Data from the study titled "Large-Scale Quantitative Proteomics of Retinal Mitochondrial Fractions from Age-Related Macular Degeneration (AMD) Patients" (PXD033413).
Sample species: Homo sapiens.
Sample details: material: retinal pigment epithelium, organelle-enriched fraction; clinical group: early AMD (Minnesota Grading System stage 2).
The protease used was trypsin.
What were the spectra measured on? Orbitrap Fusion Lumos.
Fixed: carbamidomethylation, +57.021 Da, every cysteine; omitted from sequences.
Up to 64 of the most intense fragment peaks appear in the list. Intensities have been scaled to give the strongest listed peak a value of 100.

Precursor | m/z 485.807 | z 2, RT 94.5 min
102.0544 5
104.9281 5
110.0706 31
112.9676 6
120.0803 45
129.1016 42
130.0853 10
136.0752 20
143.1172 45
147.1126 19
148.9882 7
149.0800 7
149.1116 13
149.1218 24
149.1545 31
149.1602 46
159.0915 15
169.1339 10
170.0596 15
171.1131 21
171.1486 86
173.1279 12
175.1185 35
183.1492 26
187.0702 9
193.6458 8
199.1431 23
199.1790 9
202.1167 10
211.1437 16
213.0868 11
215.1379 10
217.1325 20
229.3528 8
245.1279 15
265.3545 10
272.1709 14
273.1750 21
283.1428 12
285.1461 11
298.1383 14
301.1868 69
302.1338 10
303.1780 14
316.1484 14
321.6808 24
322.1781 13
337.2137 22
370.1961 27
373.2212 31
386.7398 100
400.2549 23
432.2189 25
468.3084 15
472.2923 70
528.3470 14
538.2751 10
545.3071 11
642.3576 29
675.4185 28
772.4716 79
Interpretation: VVPFKVPGK
Estimated probability: 99%
Matched intensity: 45%; Bond coverage: 6 of 8; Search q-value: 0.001; Protein match: Trifunctional enzyme subunit beta, mitochondrial (HADHB, P55084); Organism: Homo sapiens; Measured neutral mass: 969.599 Da; Termini: one end was not made by the enzyme
Explained peaks: [(120.0803, "imm. F"), (129.1016, "y1-H2O"), (130.0853, "y1-NH3"), (147.1126, "y1"), (171.1486, "a2"), (199.1431, "b2"), (301.1868, "y3"), (373.2212, "internal-PFK"), (386.7398, "y7++"), (400.2549, "y4"), (472.2923, "internal-VPFK"), (528.3470, "y5"), (675.4185, "y6"), (772.4716, "y7")]